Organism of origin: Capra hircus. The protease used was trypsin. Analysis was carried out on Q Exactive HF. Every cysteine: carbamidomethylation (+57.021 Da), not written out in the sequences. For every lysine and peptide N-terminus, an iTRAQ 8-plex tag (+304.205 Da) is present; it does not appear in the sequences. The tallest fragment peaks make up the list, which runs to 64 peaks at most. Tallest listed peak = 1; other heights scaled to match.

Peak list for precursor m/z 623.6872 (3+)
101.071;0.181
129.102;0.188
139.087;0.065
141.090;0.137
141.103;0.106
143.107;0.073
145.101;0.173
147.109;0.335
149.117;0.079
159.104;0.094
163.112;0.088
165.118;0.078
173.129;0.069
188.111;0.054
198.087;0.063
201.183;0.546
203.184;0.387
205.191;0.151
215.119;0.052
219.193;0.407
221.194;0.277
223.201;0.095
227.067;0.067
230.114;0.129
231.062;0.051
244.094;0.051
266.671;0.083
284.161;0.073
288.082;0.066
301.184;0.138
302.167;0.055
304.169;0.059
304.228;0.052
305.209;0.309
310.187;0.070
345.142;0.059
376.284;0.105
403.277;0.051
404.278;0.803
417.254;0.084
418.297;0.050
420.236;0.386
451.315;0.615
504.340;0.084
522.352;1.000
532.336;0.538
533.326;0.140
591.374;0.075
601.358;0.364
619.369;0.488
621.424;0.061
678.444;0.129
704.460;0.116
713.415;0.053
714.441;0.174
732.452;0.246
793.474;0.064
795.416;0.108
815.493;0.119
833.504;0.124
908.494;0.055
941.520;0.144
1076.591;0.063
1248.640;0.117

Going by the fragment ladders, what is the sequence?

Charge 3+ and m/z 623.6872 put the neutral mass of the precursor at 1868.040 Da.

Stepping through the y ions from the C-terminus, beginning from water plus a proton (19.018):
y1 451.315: +432.297 = K(+304.21)
y2 522.352: +71.037 = A
y3 621.424: +99.072 = V
y4 678.444: +57.020 = G
y5 793.474: +115.030 = D
y6 908.494: +115.020 = D
Remainder from the last y ion to MH+: 960.55 = a gap, left open

Beginning at a proton (1.007), read the b ions from the N-terminus:
b1 404.278: +403.271 = V with the terminal +304.21
b2 532.336: +128.058 = Q
b3 619.369: +87.033 = S
b4 732.452: +113.083 = L/I
b5 833.504: +101.052 = T
b7 1076.591: +243.087 = a gap that could be D + Q, or E + N, or G + W
b9 1248.640: +172.049 = a gap that could be D + G
Remainder from the last b ion to MH+ minus water: 602.40 = a gap, left open

Joining the ladders at b 833.504 and y 908.494: 128.06 = Q

For the matched peptide, VQSLTQDDGVAK, the calculated mass is 1868.046 Da. The ladders do not distinguish L from I.

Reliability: 99%
Labelled peaks:
101.071	immonium Q
230.114	internal TQ
231.062	internal DD
244.094	internal QD
284.161	internal SLT-H2O
288.082	internal DDG
302.167	internal SLT
305.209	intact tag
376.284	a1
404.278	b1
451.315	y1
504.340	a2
522.352	y2
532.336	b2
591.374	a3
601.358	b3-H2O
619.369	b3
621.424	y3
678.444	y4
704.460	a4
714.441	b4-H2O
732.452	b4
793.474	y5
815.493	b5-H2O
833.504	b5
908.494	y6
1076.591	b7
1248.640	b9